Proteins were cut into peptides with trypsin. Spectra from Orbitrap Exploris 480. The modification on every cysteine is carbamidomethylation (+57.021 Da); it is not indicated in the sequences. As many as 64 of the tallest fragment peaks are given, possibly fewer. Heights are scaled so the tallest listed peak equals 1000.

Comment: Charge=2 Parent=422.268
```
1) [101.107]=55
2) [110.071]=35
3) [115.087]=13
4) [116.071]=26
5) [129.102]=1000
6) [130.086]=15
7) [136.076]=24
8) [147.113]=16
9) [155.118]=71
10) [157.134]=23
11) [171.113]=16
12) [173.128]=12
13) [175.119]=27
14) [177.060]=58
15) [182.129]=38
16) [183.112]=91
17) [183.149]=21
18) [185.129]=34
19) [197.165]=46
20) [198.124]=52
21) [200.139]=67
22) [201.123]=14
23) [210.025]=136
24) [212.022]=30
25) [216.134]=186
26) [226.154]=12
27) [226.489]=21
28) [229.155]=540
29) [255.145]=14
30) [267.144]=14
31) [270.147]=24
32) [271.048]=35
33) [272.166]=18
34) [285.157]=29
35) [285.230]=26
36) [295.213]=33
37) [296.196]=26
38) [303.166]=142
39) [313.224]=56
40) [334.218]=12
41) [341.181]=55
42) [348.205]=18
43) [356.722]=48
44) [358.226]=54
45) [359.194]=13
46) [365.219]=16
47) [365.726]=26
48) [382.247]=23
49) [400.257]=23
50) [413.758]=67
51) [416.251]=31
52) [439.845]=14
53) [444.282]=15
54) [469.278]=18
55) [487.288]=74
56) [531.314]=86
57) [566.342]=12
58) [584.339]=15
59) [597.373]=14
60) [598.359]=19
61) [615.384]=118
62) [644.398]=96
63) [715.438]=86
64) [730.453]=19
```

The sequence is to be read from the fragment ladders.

Precursor neutral mass is 842.521 Da (m/z 422.268, charge state 2+).

y ions in order from the C-terminus, measured from water plus a proton (19.018):
y2 229.155: +210.137 = tentatively L/I + P, order unknown
y4 444.282: +215.127 = tentatively K + S, order unknown
y5 531.314: +87.032 = S
y6 644.398: +113.084 = L/I
y7 715.438: +71.040 = A
From: last y ion; to: whole peptide (MH+); difference: 128.09 = K

Start at 1.007 (a proton) and follow the b series from the N-terminus:
b2 200.139: +199.132 = tentatively A + K, order unknown
b3 313.224: +113.085 = L/I
b4 400.257: +87.033 = S
b5 487.288: +87.031 = S
b6 615.384: +128.096 = K
Whole peptide (MH+, less water) minus the last b ion: 210.13 = tentatively L/I + P, order unknown

Result: KALSSK<210.137>, incomplete where a mass is shown. Any L could be I.

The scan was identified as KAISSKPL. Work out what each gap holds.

Gap 210.137 -> PL (210.137)
The whole peptide comes to 842.523 Da, against 842.521 measured.

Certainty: 99%
What each peak is:
  229.16 y_2
  216.13 internal-SK
  303.17 internal-SSK
  615.38 b_6
  644.40 y_6
  183.11 b_2-17
  531.31 y_5
  715.44 y_7
  487.29 b_5
  413.76 parent-17^2
  200.14 b_2
  313.22 b_3
  101.11 a_1
  198.12 internal-SK-18
  356.72 b_7^2
  182.13 b_2-18
  185.13 internal-AI
  295.21 b_3-18
  416.25 internal-ISSK
  285.16 internal-SSK-18
  285.23 a_3
  296.20 b_3-17
  400.26 b_4
  157.13 internal-AI-28
  382.25 b_4-18
  598.36 b_6-17
  348.21 b_7-17^2
  469.28 b_5-18
  444.28 y_4
  597.37 b_6-18
  201.12 internal-IS
  359.19 internal-AISS
  226.15 internal-KP
  173.13 internal-IS-28